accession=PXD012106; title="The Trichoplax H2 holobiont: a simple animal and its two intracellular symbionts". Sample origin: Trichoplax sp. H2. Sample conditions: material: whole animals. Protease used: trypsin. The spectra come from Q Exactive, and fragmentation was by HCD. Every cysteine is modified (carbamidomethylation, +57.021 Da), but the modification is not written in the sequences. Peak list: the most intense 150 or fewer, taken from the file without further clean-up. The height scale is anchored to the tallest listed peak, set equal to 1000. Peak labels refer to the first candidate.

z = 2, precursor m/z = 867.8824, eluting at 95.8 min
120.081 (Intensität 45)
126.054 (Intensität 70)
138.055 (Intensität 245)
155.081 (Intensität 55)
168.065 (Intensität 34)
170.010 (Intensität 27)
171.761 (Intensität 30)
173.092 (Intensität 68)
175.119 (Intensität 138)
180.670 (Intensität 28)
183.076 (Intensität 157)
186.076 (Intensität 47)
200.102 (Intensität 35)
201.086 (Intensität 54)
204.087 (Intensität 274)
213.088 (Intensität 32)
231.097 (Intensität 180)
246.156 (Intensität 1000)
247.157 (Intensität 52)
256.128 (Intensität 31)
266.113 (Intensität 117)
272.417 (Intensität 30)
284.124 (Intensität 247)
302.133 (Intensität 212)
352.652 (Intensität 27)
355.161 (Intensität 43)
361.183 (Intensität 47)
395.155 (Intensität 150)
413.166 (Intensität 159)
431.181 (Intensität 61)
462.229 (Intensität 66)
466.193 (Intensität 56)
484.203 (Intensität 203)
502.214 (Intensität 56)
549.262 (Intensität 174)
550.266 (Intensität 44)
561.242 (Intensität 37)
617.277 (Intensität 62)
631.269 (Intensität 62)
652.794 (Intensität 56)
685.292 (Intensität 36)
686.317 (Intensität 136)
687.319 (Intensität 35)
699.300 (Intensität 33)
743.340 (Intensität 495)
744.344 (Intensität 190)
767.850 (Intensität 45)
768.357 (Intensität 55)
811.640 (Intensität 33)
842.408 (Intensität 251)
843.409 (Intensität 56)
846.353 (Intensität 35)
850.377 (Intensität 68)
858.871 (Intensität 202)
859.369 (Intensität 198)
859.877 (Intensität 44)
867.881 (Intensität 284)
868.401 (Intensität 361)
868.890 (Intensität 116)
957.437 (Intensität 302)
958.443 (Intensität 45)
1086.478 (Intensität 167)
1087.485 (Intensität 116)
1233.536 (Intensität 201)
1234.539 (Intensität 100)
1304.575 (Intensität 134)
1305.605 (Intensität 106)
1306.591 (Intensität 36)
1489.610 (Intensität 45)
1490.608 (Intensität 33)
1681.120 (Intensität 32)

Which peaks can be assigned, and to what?
175.119: y1 +R
246.156: y2 +A
361.183: y3 +D
462.229: y4 +T
549.262: y5 +S
686.317: y6 +H
743.340: y7 +G
842.408: y8 +V
957.437: y9 +D
1086.478: y10 +E
1233.536: y11 +F
617.277: y11(2+)
1304.575: y12 +A
652.794: y12(2+)
767.850: y14(2+) +TE
201.086: b2 +EA
302.133: b3 +T
431.181: b4 +E
502.214: b5 +A
1489.610: b14
183.076: b2-H2O
284.124: b3-H2O
413.166: b4-H2O
484.203: b5-H2O
631.269: b6-H2O
173.092: a2
858.871: p-H2O(2+)
867.881: p(2+)
213.088: int(TE-H2O)
231.097: int(TE)
120.081: Imm-F
247.157: y2 M+1
550.266: y5 M+1
687.319: y6 M+1
744.344: y7 M+1
768.357: y14(2+) M+1
843.409: y8 M+1
859.369: p-H2O(2+) M+1
859.877: p-H2O(2+) M+2
958.443: y9 M+1
1087.485: y10 M+1
1234.539: y11 M+1
1490.608: b14 M+1

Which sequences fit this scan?
EATEAFEDVGHSTDAR
ID confidence: 99%